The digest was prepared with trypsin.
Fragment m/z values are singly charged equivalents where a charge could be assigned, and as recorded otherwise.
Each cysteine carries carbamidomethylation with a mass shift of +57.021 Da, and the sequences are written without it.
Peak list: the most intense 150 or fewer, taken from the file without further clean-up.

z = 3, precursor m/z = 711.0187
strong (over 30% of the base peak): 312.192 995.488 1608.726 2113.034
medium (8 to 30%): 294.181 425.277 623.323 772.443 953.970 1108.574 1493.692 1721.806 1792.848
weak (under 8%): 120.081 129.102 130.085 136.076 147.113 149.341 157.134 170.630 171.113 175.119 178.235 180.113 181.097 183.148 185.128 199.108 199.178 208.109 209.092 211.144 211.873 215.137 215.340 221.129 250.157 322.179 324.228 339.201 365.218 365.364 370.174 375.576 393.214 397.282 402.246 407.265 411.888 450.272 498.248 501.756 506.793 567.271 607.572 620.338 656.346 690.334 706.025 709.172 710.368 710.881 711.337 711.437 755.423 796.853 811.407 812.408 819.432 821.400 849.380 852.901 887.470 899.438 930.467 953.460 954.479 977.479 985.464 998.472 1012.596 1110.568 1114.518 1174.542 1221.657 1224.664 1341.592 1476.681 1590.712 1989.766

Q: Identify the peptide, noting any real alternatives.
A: QPIALN[+0.9840]NTFEDDVRDNLR (fairly confident, 90%)

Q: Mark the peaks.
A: 120.081 is immonium F, 175.119 is y1, 208.109 is b2-H2O, 209.092 is b2-NH3, 322.179 is b3-NH3, 339.201 is b3, 393.214 is b4-NH3, 402.246 is y3, 501.756 is y8^2, 620.338 is b6-H2O, 656.346 is y5-NH3, 690.334 is y11^2, 755.423 is y6-NH3, 772.443 is y6, 852.901 is y14-NH3^2, 887.470 is y7, 953.460 is y16^2, 985.464 is y8-NH3, 1114.518 is y9-NH3, 1341.592 is b12-H2O, 1476.681 is y12-NH3, 1493.692 is y12, 1590.712 is y13-H2O, 1608.726 is y13, 1721.806 is y14, 1792.848 is y15

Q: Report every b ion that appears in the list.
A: b3.

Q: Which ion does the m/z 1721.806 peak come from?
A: What appears at m/z 1721.806 is y14, namely the last 14 residues (LNNTFEDDVRDNLR), charge 1+.

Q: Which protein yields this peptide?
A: LOW QUALITY PROTEIN: GRB10-interacting GYF protein 2-like (LOC113495531, A0A7E5VP23, Trichoplusia ni), residues 147 to 164; the same sequence is also encoded elsewhere (other genes: 1).

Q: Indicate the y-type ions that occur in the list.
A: y1, y3, y6, y7, y8, y11, y12, y13, y14, y15 and y16.